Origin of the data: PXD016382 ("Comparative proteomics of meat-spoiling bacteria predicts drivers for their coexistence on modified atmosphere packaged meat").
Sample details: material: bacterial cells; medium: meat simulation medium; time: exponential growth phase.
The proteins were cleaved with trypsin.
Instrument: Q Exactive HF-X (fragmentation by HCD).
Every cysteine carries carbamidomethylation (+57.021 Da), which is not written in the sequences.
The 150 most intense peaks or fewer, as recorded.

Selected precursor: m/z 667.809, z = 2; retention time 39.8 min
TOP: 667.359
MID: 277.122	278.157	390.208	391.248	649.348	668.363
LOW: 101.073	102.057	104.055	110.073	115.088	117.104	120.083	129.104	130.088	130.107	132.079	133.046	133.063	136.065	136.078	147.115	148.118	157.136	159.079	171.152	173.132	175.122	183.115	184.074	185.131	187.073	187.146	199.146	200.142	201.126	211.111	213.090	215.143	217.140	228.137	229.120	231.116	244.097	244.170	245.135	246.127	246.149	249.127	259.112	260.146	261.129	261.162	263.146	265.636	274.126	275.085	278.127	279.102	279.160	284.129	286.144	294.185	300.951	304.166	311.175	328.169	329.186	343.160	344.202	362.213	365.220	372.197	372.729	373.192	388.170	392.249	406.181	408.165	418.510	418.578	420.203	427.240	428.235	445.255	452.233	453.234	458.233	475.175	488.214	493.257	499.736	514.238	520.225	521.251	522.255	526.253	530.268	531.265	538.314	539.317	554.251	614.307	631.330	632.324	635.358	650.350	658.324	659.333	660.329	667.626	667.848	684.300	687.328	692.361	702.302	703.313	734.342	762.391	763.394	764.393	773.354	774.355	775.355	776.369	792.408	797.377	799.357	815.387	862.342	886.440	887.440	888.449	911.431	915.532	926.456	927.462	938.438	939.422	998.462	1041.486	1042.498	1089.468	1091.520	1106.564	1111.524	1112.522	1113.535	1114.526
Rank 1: VQTEEDINCLN (high, 90%)
Chemical formula: C53H87N15O23S
Theoretical neutral mass: 1333.5820 Da
Explained peaks: imm Q 101.073, imm E 102.057, imm C(cam) 133.046, y_1 133.063, a_2 200.142, b_2-NH3 211.111, b_2 228.137, y_2-NH3 229.120, y_2 246.149, b_3-H2O 311.175, b_3 329.186, y_3-H2O 388.170, y_3 406.181, b_4 458.233, y_4 520.225, b_6-H2O 684.300, b_6 702.302, b_7-H2O 797.377, b_7 815.387, b_8-H2O 911.431, b_9 1089.468
Probably mixed in: KGFAEASAYDAIDGAPEER [z=3] - y_1 175.122, y_2 304.166, y_4 530.268, y_6 658.324, b_8 762.391, y_7 773.354, y_8 886.440, b_11 1111.524